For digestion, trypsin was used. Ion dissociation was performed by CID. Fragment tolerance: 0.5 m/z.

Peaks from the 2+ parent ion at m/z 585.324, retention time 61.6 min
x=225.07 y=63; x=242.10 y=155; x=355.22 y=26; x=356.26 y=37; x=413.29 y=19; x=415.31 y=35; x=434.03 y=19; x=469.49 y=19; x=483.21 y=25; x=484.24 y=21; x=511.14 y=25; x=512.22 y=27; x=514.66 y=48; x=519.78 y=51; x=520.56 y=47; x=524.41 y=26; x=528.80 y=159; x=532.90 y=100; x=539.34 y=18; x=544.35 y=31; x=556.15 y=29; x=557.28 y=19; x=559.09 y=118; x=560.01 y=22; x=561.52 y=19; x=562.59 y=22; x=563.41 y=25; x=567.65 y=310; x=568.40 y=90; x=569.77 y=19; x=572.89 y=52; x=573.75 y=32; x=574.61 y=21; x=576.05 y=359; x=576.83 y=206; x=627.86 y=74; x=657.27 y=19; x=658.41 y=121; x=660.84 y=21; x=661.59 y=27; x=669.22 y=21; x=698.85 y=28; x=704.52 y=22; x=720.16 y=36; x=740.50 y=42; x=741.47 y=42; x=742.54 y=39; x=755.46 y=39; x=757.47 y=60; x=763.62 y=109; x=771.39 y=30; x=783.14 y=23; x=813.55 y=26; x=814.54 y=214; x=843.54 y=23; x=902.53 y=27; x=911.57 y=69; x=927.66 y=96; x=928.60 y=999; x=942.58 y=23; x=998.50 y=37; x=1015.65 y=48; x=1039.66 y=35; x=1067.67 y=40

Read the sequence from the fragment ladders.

Precursor m/z = 585.324, charge = 2+, neutral mass = 1168.633 Da.

y ions: C-terminus first, starting mass water plus a proton (19.018):
y 415.31: +396.29 = an unassigned stretch
y 544.35: +129.04 = E
y 658.41: +114.06 = N
y 757.47: +99.06 = V
y 814.54: +57.07 = G
y 928.60: +114.06 = N
Step from the last y ion to MH+: 241.04 = a gap (could be K/Q + L/I, in either order)

The b ions, taken from the N-terminus, build up from a proton (1.007):
b2 242.10: +241.09 = a gap (could be K/Q + L/I, in either order)
b3 356.26: +114.16 = N
b4 413.29: +57.03 = G
b 755.46: +342.17 = a gap (could be R + W, in either order)
b 902.53: +147.07 = F
b 1015.65: +113.12 = L/I
From the end of the b ladder to the whole peptide (MH+, less water): 135.98 = an unassigned stretch

Together the steps give <gap 241.09>NGVNEFL<gap 135.98>, with each open stretch written as its mass. L = Leu or Ile.

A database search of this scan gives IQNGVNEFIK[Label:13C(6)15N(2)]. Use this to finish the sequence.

241.09 = IQ (calculated 241.143)
135.98 = K[Label:13C(6)15N(2)] (calculated 136.109)
Whole peptide: calculated 1168.633 Da, measured 1168.633.

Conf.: almost certain
Fragment ions:
* 928.60 = y8
* 576.05 = precursor-H2O²⁺
* 814.54 = y7
* 528.80 = y9²⁺
* 242.10 = b2
* 658.41 = y5
* 911.57 = y8-NH3
* 757.47 = y6
* 1015.65 = b9
* 740.50 = y6-NH3
* 755.46 = b7
* 998.50 = b9-NH3
* 356.26 = b3
* 415.31 = y3
* 1039.66 = y9-NH3
* 544.35 = y4
* 902.53 = b8
* 413.29 = b4